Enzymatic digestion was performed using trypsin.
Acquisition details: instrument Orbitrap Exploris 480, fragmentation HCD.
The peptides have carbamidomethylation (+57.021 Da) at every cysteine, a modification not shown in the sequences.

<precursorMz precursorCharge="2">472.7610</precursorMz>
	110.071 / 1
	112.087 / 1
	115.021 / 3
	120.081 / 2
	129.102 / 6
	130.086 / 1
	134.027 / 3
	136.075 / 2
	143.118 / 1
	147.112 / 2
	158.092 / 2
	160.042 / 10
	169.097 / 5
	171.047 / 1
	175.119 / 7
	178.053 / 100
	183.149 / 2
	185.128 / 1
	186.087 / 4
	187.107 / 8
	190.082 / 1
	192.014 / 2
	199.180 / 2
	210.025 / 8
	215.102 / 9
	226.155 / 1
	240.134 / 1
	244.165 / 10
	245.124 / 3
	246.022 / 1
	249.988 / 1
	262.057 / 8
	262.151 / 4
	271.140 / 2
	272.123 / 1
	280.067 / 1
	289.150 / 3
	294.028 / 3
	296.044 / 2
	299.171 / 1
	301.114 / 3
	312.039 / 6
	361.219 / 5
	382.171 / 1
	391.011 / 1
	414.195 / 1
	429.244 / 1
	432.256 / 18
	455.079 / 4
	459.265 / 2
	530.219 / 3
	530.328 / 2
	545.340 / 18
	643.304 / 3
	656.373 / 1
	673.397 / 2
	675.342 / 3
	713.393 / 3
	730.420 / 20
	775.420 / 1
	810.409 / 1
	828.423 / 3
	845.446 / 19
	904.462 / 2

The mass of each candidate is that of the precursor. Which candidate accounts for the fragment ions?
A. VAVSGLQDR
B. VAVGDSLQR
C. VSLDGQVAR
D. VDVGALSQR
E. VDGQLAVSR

Option E: VDGQLAVSR. b and y ions that find a matching peak: 3 for A, 3 for B, 3 for C, 4 for D and 10 for E.

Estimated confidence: almost certain, 99%
Ion assignments: {"y1": 175.119, "y2": 262.151, "y3": 361.219, "y4": 432.256, "y5": 545.340, "y6": 673.397, "y7": 730.420, "y8": 845.446, "b2": 215.102, "b3": 272.123, "y1-NH3": 158.092, "y2-NH3": 245.124, "y6-NH3": 656.373, "y7-NH3": 713.393, "y8-NH3": 828.423, "b4-H2O": 382.171, "a2": 187.107, "int GQL": 299.171, "int DGQ": 301.114, "int DGQL": 414.195, "immonium R-NH3": 112.087}